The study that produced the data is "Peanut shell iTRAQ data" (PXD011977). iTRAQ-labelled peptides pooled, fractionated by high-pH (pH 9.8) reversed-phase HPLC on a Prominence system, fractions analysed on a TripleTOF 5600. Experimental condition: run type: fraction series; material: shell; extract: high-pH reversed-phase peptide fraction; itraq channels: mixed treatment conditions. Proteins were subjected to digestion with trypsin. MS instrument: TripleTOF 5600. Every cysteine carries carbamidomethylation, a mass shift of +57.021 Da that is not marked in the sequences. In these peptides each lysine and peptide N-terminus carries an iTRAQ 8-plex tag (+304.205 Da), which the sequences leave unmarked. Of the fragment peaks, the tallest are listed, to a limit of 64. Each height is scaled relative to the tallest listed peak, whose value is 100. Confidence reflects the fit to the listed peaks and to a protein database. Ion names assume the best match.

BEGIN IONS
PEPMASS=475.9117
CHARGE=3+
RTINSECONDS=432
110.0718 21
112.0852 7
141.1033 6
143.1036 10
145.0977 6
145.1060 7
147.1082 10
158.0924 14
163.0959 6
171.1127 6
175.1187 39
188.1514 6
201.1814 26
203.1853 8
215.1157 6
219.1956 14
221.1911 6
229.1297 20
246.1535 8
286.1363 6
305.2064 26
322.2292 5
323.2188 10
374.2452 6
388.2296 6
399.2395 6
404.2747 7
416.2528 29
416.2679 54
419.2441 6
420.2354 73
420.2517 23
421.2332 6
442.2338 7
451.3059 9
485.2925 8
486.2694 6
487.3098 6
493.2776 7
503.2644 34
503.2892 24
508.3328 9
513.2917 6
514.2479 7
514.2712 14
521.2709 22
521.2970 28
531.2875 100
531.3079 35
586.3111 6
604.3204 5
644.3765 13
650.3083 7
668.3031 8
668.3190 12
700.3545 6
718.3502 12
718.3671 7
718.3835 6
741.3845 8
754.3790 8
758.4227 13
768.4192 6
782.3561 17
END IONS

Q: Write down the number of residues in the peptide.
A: It contains 10 residues.

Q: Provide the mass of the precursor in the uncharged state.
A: 1424.713 Da = 3 × (m/z − 1.00728).

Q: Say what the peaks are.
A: 175.1187 = y1, 246.1535 = y2, 416.2679 = y4, 531.2875 = y5, 644.3765 = y6, 758.4227 = y7, 420.2354 = b1, 521.2970 = b2, 668.3190 = b3, 782.3561 = b4, 158.0924 = y1-NH3, 229.1297 = y2-NH3, 399.2395 = y4-NH3, 514.2712 = y5-NH3, 741.3845 = y7-NH3, 604.3204 = b3-CH4SO, 650.3083 = b3-H2O, 718.3671 = b4-CH4SO, 171.1127 = GL internal, 112.0852 = R-NH3 immonium

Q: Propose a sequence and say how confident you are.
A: DTM[+15.9949]NIN[+0.9840]GLAR
Conf.: confident
Close rivals: none

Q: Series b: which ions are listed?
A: b1, b2, b3 and b4.

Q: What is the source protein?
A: Lipoxygenase (Ahy_A09g045487, A0A445BMH5), residues 563 to 572; number of other genes with the same peptide: 4.

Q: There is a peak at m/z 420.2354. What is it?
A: What appears at m/z 420.2354 is b1, namely the first residue (D), charge 1+.

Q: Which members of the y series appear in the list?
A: y1, y2, y4, y5, y6 and y7.